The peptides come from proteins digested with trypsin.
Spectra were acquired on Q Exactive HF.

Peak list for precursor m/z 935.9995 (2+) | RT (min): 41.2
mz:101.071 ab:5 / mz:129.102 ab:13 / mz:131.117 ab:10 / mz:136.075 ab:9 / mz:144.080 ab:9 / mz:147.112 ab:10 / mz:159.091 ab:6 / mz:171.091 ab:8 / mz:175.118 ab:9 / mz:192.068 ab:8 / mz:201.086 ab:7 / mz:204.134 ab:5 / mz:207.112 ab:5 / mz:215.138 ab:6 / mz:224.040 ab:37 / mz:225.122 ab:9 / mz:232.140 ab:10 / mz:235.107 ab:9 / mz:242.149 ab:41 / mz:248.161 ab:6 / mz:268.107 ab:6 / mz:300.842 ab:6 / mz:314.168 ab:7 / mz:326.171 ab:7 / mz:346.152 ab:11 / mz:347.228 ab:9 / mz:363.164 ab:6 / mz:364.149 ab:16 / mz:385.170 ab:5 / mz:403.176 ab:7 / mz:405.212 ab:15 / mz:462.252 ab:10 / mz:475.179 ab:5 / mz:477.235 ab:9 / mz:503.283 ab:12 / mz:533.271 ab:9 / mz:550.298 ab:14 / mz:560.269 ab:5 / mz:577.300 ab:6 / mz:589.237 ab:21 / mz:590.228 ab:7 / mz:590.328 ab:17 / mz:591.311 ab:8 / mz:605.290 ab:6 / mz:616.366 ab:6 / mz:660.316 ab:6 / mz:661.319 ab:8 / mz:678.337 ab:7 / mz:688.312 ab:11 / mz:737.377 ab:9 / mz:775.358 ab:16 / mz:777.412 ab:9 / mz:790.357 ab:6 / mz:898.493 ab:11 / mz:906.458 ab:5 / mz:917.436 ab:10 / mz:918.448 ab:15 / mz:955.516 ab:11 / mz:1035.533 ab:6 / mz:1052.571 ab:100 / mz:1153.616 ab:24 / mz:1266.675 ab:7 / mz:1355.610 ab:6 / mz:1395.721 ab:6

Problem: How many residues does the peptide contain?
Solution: 18 residues long.

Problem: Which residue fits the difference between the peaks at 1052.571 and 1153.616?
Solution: A difference of 101.045 is observed; it matches threonine (T), residue mass 101.048.

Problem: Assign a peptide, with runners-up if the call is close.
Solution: LQYAELTPGPANIGAVEK
Confidence: 99%

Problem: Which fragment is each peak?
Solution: {"Imm-Q": 101.071, "y1-H2O": 129.102, "Imm-Y": 136.075, "y1": 147.112, "b2-NH3": 225.122, "b2": 242.149, "internal AEL": 314.168, "internal QYA": 363.164, "internal YAE": 364.149, "b3": 405.212, "internal YAEL": 477.235, "y5": 503.283, "internal PGPANI": 550.298, "a5": 577.300, "b5": 605.290, "y6": 616.366, "y9": 898.493, "y10": 955.516, "y11": 1052.571, "y12": 1153.616}